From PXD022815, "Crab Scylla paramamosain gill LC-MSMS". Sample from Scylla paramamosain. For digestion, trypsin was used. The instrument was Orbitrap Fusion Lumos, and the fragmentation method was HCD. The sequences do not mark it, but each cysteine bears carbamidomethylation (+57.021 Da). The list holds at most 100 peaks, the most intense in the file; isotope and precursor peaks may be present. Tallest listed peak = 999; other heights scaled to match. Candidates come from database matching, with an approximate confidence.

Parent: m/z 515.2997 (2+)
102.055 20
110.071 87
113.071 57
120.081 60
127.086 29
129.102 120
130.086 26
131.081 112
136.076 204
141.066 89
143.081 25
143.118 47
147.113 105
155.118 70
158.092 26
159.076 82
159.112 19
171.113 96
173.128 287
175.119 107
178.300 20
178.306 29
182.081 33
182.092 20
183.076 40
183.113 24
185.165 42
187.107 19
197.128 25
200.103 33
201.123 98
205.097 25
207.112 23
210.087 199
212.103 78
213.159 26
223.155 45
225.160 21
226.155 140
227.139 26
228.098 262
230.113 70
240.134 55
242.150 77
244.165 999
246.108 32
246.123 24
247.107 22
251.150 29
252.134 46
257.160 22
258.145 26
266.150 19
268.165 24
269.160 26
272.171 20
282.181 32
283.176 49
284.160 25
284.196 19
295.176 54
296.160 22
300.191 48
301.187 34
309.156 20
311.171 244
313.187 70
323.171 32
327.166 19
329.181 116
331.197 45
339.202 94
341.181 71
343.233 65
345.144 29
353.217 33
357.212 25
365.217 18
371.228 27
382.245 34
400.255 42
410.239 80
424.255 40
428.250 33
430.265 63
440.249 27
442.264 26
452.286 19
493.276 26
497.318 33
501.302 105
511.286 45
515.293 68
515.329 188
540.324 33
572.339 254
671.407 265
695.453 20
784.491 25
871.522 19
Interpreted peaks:
  147.113 y1 +K
  244.165 y2 +P
  343.233 y3 +V
  430.265 y4 +S
  501.302 y5 +A
  572.339 y6 +A
  671.407 y7 +V
  784.491 y8 +I
  871.522 y9 +S
  159.076 b2 +GT
  246.108 b3 +S
  129.102 y1-H2O
  130.086 y1-NH3
  226.155 y2-H2O
  227.139 y2-NH3
  242.150 y5-H2O^2
  141.066 b2-H2O
  228.098 b3-H2O
  341.181 b4-H2O
  440.249 b5-H2O
  511.286 b6-H2O
  131.081 a2
  143.081 internal AA
  143.118 internal VA-CO
  159.112 internal SV-CO
  171.113 internal VA
  173.128 internal SI-CO
  183.113 internal SI-H2O
  185.165 internal IV-CO
  187.107 internal SV
  197.128 internal VP
  201.123 internal SI
  212.103 internal AAS-H2O
  213.159 internal IV
  230.113 internal AAS
  240.134 internal ASV-H2O
  258.145 internal ASV
  266.150 internal SVP-H2O
  282.181 internal SIV-H2O
  284.160 internal SVP
  284.196 internal IVA
  300.191 internal SIV
  329.181 internal VAAS
  371.228 internal SIVA
Proposed peptide: GTSIVAASVPK
Conf.: 0.99
Molecular formula: C45H80N12O15
Theoretical neutral mass: 1028.5866 Da
Mass error: -1.7 ppm
Explained intensity: 60%
Bonds covered: 9 of 10
Order taken from the database: G1-T2